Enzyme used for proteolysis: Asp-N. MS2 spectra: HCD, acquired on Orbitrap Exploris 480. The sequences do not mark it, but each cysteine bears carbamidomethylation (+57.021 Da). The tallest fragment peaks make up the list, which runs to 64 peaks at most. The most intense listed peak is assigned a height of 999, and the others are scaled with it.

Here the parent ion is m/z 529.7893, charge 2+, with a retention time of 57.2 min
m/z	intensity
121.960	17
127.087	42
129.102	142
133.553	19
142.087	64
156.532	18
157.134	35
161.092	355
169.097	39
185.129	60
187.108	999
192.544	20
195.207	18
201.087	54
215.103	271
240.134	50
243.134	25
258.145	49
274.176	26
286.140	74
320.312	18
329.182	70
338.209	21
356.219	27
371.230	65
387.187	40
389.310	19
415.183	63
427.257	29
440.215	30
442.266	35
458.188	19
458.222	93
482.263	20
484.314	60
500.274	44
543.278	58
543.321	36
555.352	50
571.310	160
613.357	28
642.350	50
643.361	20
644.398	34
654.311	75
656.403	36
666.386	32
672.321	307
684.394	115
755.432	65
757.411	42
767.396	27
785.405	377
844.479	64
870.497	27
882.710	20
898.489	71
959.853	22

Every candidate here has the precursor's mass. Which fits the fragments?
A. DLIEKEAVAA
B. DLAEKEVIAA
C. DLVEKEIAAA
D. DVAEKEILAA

Answer D: DVAEKEILAA. Matched b and y ions: 2 for A, 4 for B, 2 for C and 11 for D.

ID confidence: high, 99%
Assigned peaks: y2 +AA (161.09); y3 +L (274.18); y6 +KEI (644.40); y8 +AE (844.48); b2 +DV (215.10); b3 +A (286.14); b4 +E (415.18); b5 +K (543.28); b6 +E (672.32); b7 +I (785.41); b8 +L (898.49); y7-18 (755.43); b6-18 (654.31); b7-18 (767.40); a2 (187.11); a3 (258.15); a4 (387.19); a7 (757.41); a8 (870.50); int. LA-28 (157.13); int. LA (185.13); int. AE (201.09); int. EI (243.13); int. AEK (329.18); int. EIL-18 (338.21); int. EIL (356.22); int. KEI (371.23); int. EILA (427.26); int. AEKE (458.22); int. KEIL (484.31); int. EKEI (500.27)